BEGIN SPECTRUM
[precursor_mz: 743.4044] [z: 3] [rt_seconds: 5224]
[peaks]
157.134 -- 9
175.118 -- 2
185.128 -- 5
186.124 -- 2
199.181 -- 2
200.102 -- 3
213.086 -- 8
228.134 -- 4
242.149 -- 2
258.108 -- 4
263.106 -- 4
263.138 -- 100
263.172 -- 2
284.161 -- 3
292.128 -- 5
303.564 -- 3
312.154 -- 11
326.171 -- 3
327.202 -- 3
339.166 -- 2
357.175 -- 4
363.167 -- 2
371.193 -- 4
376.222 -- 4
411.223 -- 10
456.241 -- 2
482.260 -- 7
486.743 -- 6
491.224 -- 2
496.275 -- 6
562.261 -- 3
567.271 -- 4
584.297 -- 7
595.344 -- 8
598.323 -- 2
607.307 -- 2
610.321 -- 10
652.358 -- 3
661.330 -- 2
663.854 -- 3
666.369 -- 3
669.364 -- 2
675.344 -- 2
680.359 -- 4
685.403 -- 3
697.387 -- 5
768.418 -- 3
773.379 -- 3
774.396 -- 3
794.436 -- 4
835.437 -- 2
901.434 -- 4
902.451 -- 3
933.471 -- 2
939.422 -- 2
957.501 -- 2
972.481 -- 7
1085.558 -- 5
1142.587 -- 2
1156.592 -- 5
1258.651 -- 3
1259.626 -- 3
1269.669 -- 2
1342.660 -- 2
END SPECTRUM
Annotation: 263.138 y2, 376.222 y3, 185.128 b2, 496.275 b5, 595.344 b6, 794.436 b8, 957.501 b9, 1085.558 b10, 1156.592 b11, 1269.669 b12, 157.134 a2, 200.102 internal-AQ, 213.086 internal-PD, 228.134 internal-LN, 242.149 internal-ALG, 258.108 internal-GAE, 292.128 internal-QY, 312.154 internal-PDV, 326.171 internal-LPD, 327.202 internal-LNV, 339.166 internal-ELN-H2O, 357.175 internal-ELN, 363.167 internal-AQY, 371.193 internal-LGAE, 411.223 internal-PDVV, 456.241 internal-ELNV, 482.260 internal-PDVVA, 491.224 internal-AQYQ, 610.321 internal-PDVVAQ
Rank 1: ALPDVVAQYQALGAELNVLPF (prob. 99%)
Modifications: none; Elemental formula: C104H162N24O30; Theoretical neutral mass: 2227.1889 Da; Intensity explained: 69%; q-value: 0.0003; Measured neutral mass: 2227.191 Da

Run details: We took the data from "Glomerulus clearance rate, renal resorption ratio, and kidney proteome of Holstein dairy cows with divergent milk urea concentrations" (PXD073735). Taxon: Bos taurus. Sample details: strain: German Holstein; material: kidney cortex and medulla; medium: total mixed ration, 15% crude protein. Digestion: trypsin. MS used: Q Exactive HF.